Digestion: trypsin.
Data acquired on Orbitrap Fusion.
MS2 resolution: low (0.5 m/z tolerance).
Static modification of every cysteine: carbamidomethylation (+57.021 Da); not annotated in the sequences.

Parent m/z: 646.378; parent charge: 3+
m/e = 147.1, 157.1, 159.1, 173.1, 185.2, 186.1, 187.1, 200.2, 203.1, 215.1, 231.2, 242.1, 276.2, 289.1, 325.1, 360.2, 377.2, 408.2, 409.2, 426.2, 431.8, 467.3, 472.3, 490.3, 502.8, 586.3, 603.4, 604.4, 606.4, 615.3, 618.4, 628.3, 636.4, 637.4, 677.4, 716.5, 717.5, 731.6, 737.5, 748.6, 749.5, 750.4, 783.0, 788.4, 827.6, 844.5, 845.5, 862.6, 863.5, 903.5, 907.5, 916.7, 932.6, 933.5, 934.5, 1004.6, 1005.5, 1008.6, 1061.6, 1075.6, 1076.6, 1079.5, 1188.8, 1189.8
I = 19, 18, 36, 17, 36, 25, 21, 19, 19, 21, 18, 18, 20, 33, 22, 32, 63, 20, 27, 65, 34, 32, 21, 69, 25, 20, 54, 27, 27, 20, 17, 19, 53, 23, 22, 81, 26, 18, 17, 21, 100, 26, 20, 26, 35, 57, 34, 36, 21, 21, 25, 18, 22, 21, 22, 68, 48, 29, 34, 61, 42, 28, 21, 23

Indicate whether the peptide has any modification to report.
No, none.

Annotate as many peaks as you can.
147.1 [y1]; 276.2 [y2]; 325.1 [b3]; 360.2 [y3-NH3]; 377.2 [y3]; 408.2 [b4-H2O]; 409.2 [b4-NH3]; 426.2 [b4]; 431.8 [b8^2]; 467.3 [b9^2]; 472.3 [y4-H2O]; 490.3 [y4]; 502.8 [y8^2]; 603.4 [y5]; 604.4 [y5 isotope]; 618.4 [b6-H2O]; 636.4 [b6]; 637.4 [b6 isotope]; 716.5 [y6]; 717.5 [y6 isotope]; 731.6 [b7-H2O]; 749.5 [b7]; 750.4 [b7 isotope]; 827.6 [y7-NH3]; 844.5 [y7]; 845.5 [y7 isotope]; 862.6 [b8]; 1004.6 [y8]; 1005.5 [y8 isotope]; 1075.6 [y9]; 1076.6 [y9 isotope]; 1188.8 [y10]

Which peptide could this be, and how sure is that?
NPLTPIILACQLLLTEK, probability 0.99